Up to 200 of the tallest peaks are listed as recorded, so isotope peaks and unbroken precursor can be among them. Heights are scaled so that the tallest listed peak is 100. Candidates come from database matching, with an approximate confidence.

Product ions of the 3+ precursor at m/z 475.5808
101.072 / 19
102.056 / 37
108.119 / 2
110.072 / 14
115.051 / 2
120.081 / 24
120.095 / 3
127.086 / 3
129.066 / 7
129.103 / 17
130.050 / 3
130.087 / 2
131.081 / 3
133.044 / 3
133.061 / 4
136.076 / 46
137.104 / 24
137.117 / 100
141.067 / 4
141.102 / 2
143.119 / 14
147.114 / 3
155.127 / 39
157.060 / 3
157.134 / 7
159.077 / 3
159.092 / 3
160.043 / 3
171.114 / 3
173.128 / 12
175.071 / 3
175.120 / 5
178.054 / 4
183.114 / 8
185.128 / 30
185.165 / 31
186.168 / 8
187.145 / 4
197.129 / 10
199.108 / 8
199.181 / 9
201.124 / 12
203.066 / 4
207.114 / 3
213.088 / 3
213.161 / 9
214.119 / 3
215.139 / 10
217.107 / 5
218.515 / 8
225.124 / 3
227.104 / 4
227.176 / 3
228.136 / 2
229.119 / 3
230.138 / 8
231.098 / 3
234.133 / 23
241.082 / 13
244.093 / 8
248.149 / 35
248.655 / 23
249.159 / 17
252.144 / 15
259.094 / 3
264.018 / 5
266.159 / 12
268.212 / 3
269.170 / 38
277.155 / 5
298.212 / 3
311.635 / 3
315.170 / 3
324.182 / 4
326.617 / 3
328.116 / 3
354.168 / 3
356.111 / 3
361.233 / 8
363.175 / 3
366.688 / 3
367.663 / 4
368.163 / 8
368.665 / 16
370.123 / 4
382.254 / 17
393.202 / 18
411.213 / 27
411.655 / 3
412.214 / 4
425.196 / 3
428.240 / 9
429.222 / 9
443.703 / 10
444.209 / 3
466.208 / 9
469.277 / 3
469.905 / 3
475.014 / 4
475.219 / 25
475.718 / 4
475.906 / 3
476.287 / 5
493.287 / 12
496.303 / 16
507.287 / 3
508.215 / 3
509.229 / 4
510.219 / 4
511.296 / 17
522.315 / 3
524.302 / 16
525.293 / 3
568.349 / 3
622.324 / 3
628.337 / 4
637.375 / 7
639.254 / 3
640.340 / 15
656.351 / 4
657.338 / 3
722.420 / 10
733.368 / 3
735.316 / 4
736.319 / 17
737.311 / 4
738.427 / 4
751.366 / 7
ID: EK[Label:13C(6)15N(2)]YIDQEELNK[Label:13C(6)15N(2)]
Assignment confidence: 0.99
Elemental formula: C49[13C]12H97N11[15N]4O23
Error: +2.8 ppm
Neutral mass: 1423.721 Da
Order not fixed by the main ion series: E1-K2, I4-D5
Peak labels:
101.072  immonium Q
102.056  a_1
136.076  immonium Y
137.117  y_1-H2O
155.127  y_1
248.149  b_2-H2O
252.144  y_2-NH3
266.159  b_2
269.170  y_2
382.254  y_3
393.202  b_6++
411.213  b_3-H2O
412.214  b_3-H2O isotope
429.222  b_3
469.905  prec-NH3+++
493.287  y_4-H2O
511.296  y_4
524.302  b_4-H2O
622.324  y_5-H2O
640.340  y_5
657.338  b_5
751.366  y_6-NH3

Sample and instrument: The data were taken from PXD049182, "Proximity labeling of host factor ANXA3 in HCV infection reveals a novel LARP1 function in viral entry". Conditions of this sample: organism: Homo sapiens; hepatitis C virus; strain: Huh7.5; material: cell lysate streptavidin pull-down; extract: biotinylated proteins, streptavidin enrichment, in-gel trypsin digest. Digested with trypsin. Fragmentation by HCD; spectra measured on Q Exactive.